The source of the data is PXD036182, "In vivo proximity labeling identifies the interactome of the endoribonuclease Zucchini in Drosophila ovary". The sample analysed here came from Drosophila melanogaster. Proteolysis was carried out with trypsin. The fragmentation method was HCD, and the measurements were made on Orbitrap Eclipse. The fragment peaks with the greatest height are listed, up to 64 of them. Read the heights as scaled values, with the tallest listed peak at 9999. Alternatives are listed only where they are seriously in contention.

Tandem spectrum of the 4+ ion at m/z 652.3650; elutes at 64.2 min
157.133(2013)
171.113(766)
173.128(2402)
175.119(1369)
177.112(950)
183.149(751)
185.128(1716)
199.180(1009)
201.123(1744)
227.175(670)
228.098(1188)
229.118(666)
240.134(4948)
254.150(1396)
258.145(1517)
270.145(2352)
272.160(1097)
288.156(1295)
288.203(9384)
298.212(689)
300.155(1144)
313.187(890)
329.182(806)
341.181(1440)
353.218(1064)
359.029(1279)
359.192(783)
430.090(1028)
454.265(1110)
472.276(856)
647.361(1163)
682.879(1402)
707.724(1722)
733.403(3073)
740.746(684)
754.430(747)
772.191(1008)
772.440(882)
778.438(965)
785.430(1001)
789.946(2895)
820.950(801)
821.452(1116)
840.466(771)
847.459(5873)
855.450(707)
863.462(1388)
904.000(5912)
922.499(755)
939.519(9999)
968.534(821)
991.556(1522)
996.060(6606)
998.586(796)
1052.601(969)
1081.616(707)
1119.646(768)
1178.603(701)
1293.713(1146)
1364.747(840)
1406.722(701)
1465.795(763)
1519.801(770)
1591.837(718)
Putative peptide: GSLASSLLALDLTASSKKEFAIDIR (0.99)
Modifications: none
Molecular formula: C115H196N30O38
Monoisotopic mass: 2605.4327 Da
Precursor error: -0.7 ppm
Share of listed intensity explained: 75%
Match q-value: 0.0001
Precursor neutral mass: 2605.431 Da
Interpreted peaks: 175.12 = y1, 288.20 = y2, 863.46 = y7, 991.56 = y8, 1119.65 = y9, 1293.71 = y11, 647.36 = y11(2+), 1364.75 = y12, 682.88 = y12(2+), 1465.80 = y13, 733.40 = y13(2+), 789.95 = y14(2+), 847.46 = y15(2+), 904.00 = y16(2+), 939.52 = y17(2+), 996.06 = y18(2+), 1052.60 = y19(2+), 258.15 = b3, 329.18 = b4, 240.13 = b3-H2O, 157.13 = LA-CO internal, 173.13 = SL-CO internal, 185.13 = LA internal, 199.18 = LL-CO internal, 201.12 = SL internal, 227.18 = LL internal, 229.12 = LD internal, 254.15 = SLA-H2O internal, 270.15 = SSL-H2O internal, 272.16 = SLA internal, 288.16 = SSL internal, 298.21 = LLA internal, 300.16 = ALD internal, 359.19 = SLAS internal